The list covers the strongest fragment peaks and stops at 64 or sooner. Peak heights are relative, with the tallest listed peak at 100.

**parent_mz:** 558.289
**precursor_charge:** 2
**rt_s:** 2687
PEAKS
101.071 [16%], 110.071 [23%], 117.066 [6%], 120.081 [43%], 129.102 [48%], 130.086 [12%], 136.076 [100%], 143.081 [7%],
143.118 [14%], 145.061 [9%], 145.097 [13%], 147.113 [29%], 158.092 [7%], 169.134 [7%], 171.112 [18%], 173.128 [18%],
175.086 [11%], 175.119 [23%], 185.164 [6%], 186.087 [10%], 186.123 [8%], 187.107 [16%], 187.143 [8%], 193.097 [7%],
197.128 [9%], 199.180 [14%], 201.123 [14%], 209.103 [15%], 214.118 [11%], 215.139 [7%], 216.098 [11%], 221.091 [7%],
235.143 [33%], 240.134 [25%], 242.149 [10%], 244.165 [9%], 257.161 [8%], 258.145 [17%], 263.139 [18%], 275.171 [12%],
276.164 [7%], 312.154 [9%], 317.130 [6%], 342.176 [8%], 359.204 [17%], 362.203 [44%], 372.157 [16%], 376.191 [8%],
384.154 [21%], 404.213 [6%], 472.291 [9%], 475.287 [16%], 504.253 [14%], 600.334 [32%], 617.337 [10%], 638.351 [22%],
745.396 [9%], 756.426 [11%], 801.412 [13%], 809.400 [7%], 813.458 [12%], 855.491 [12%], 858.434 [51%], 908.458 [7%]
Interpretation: GSIGYYLSQK
ID confidence: very strong
Mods: none
Calculated mass: 1114.5659 Da
Explained intensity: 43%
Bonds covered: 8 of 9
Residues whose order the peaks leave open: G1-S2
Labelled peaks: immonium Q = 101.07, a(2) = 117.07, y(1)-H2O = 129.10, y(1)-NH3 = 130.09, immonium Y = 136.08, b(2) = 145.06, y(1) = 147.11, b(3)-H2O = 240.13, y(2)-H2O = 257.16, b(3) = 258.15, y(2) = 275.17, y(3) = 362.20, int GYY = 384.15, y(4) = 475.29, y(5) = 638.35, y(6) = 801.41, y(7) = 858.43

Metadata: The sample comes from Drosophila melanogaster. enzyme=trypsin. The fragmentation method was HCD, and the measurements were made on Q Exactive.